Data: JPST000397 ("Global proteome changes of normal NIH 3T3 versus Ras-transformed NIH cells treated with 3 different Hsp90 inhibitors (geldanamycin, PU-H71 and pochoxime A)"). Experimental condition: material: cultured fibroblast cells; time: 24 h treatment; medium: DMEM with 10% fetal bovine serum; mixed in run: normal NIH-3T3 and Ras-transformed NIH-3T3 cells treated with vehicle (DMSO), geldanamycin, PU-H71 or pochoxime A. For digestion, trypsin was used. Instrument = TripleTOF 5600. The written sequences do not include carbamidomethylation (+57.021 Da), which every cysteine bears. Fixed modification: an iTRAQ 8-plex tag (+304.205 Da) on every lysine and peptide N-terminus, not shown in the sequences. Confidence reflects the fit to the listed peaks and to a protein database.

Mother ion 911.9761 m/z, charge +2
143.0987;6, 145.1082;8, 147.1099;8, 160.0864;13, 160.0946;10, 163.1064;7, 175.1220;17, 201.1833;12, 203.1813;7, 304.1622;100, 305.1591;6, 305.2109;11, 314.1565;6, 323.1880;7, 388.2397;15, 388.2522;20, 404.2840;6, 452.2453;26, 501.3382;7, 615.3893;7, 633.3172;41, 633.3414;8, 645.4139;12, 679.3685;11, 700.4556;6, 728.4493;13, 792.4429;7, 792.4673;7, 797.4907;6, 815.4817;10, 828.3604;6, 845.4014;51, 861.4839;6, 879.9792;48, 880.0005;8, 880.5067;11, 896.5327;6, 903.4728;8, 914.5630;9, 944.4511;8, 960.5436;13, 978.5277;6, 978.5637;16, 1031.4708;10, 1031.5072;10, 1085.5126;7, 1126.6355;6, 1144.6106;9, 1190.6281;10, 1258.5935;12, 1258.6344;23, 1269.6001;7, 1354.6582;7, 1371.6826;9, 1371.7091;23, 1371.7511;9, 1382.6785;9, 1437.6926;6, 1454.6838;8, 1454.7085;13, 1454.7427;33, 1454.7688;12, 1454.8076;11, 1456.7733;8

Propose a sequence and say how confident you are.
{"M(+15.99)INLSVPDTIDER": "99%"}

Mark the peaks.
y1 at 175.1220; y2 at 304.1622; y5 at 633.3172; y7 at 845.4014; y8 at 944.4511; y9 at 1031.5072; y11 at 1258.6344; y12 at 1371.7091; b1 at 452.2453; b3 at 679.3685; b4 at 792.4673; b6 at 978.5637; b8 at 1190.6281; y7-NH3 at 828.3604; y12-NH3 at 1354.6582; b2-CH4SO at 501.3382; b5-H2O at 861.4839; b6-CH4SO at 914.5630; b6-H2O at 960.5436; b8-CH4SO at 1126.6355; p-CH4SO²⁺ at 879.9792; p-NH3²⁺ at 903.4728; cleaved tag at 305.2109

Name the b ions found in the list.
b1, b3, b4, b6 and b8.

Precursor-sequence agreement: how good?
Using the theoretical m/z of 911.9797, one obtains an error of -4.0 ppm.

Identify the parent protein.
Plastin-2 (Lcp1, Q61233), residues 166 to 178 (other genes whose proteins hold it: 1).

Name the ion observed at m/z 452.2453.
The peak at m/z 452.2453 comes from b1, that is, the first residue (M), charge 1+.